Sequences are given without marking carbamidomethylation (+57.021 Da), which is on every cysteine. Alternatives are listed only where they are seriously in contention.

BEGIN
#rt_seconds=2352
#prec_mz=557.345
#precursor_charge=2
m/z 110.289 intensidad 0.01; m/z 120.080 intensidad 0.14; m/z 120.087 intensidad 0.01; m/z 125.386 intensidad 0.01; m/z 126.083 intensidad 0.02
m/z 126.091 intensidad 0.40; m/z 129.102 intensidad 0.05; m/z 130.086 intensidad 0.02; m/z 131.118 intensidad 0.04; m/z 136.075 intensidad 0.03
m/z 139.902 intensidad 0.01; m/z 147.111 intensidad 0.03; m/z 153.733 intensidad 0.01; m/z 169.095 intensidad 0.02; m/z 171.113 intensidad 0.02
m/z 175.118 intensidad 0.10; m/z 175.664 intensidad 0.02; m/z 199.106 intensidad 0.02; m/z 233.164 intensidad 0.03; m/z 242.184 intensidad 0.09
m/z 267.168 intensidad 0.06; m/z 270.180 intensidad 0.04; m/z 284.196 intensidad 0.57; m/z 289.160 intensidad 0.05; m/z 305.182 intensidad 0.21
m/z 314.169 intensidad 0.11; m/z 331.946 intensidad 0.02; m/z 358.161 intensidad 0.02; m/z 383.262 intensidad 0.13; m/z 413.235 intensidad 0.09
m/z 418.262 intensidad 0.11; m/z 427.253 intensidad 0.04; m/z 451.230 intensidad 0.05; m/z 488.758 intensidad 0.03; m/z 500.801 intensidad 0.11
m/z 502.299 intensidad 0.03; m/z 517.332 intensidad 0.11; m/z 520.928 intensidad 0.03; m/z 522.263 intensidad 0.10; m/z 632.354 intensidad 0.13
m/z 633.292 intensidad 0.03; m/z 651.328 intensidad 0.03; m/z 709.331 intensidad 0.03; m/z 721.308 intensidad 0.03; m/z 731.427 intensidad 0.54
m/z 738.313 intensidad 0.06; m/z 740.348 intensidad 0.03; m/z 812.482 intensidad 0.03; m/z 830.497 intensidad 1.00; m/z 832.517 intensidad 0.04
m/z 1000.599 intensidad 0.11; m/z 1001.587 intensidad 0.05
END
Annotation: [(147.11, "y1 +K"), (305.18, "y3 +GT"), (418.26, "y4 +I"), (517.33, "y5 +V"), (632.35, "y6 +D"), (731.43, "y7 +V"), (830.50, "y8 +V"), (1000.60, "y9 +K[Acetyl]"), (500.80, "y9^2"), (284.20, "b2 +LK[Acetyl]"), (383.26, "b3 +V"), (129.10, "y1-18"), (130.09, "y1-17"), (812.48, "y8-18"), (267.17, "b2-17"), (171.11, "internal-IG"), (242.18, "internal-K[Acetyl]V-28"), (270.18, "internal-K[Acetyl]V"), (314.17, "internal-VVD"), (413.24, "internal-VVDV"), (427.25, "internal-VDVI"), (126.09, "immonium K(ac)-17")]
Leading candidate: LK[Acetyl]VVDVIGTK, 95%; [Acetyl]-LKVVDVIGTK, 5%
The fragments leave the site open.
Theoretical neutral mass: 1112.6805 Da
Bonds covered: 8 of 9
Source protein: cAMP-dependent protein kinase type II-beta regulatory subunit (PRKAR2B, P31323)
Organism: Homo sapiens
Measured neutral mass: 1112.675 Da

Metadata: The sample was taken from Homo sapiens. The peptides come from proteins digested with trypsin. How were the ions fragmented? By HCD.